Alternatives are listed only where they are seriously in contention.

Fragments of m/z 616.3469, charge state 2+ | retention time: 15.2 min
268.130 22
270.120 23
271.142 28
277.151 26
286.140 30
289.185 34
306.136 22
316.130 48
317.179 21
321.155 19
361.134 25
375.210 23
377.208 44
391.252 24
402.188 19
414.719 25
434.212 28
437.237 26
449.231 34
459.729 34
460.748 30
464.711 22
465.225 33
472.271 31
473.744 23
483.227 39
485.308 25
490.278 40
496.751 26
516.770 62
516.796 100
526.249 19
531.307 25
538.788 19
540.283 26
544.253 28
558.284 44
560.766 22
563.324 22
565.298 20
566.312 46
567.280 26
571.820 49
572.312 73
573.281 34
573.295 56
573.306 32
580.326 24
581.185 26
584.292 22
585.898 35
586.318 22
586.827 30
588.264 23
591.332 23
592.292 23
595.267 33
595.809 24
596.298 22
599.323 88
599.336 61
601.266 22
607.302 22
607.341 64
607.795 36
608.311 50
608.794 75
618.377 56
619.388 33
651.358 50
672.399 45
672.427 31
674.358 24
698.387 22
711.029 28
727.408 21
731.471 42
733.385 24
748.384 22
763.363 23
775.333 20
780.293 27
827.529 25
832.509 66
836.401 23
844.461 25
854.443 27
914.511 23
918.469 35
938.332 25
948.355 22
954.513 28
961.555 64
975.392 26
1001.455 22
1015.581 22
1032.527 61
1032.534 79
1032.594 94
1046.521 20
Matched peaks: 377.208 is y3 | 490.278 is y4 | 618.377 is y5 | 731.471 is y6 | 832.509 is y7 | 961.555 is y8 | 1032.594 is y9 | 516.796 is y9++ | 271.142 is b3 | 472.271 is y4-H2O | 1015.581 is y9-NH3 | 571.820 is y10-H2O++ | 572.312 is y10-NH3++ | 483.227 is b5-H2O | 596.298 is b6-H2O | 607.341 is prec-H2O++
Peptide: AQAETIKIETK (firm, 99%)
Mods: none | Precursor error: -2.2 ppm | Precursor neutral mass: 1230.679 Da

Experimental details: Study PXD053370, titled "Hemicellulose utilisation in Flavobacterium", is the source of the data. Organism: Flavobacterium sp. F52. Sample conditions: strain: DSM2064 (UW101); material: whole cells; medium: minimal A medium with xyloglucan. Protease for the digest: trypsin. The instrument was Orbitrap Fusion.